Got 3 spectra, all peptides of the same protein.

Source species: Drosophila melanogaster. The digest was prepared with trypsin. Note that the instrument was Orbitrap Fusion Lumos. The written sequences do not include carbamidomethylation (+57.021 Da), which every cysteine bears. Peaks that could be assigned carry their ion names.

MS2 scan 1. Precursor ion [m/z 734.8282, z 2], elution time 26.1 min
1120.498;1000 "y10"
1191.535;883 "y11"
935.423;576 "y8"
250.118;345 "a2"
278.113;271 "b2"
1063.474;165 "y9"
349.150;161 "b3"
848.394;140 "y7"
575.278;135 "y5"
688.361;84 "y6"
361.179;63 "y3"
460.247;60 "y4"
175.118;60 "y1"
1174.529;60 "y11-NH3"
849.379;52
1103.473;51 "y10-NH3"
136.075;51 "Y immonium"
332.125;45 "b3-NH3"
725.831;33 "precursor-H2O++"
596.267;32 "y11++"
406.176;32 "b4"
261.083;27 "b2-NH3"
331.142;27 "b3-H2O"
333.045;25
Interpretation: NYAGQSCIDVADR (confidence 0.99)

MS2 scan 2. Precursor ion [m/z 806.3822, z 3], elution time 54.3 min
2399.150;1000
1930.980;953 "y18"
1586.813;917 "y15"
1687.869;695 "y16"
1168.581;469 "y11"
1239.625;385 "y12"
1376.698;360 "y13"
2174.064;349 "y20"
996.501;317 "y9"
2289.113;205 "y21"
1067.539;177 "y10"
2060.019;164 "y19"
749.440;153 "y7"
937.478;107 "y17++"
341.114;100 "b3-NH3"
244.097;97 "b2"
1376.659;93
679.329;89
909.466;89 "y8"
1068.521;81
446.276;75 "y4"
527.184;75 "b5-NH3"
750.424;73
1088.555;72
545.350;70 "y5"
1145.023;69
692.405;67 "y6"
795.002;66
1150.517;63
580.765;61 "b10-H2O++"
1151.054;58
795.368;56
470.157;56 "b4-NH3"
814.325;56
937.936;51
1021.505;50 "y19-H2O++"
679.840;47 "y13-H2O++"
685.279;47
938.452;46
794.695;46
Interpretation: QDNEGWTPLHATASCGFVSIAR (confidence 0.99)

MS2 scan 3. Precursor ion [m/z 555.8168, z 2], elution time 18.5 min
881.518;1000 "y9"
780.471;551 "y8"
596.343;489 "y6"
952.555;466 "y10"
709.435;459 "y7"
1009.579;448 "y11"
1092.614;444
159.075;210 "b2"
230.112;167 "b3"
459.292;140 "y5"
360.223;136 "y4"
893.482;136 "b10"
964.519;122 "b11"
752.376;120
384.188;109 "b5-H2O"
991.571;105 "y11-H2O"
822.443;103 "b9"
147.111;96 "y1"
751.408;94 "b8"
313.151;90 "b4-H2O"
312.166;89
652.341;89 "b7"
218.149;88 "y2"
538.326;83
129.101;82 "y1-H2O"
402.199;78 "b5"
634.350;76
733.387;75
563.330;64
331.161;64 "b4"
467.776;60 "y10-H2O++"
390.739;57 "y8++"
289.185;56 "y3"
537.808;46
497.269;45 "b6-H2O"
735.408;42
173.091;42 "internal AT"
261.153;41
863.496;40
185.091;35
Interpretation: TGATALHVAAAK (confidence 0.99)

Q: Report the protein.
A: Protein phosphatase 1 regulatory subunit 12B (Mbs, M9NEB2).

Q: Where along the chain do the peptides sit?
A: QDNEGWTPLHATASCGFVSIAR (108-129), TGATALHVAAAK (208-219), NYAGQSCIDVADR (272-284).

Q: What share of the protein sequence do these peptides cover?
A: The sequence coverage is 47 of 1273 residues, equal to 4%.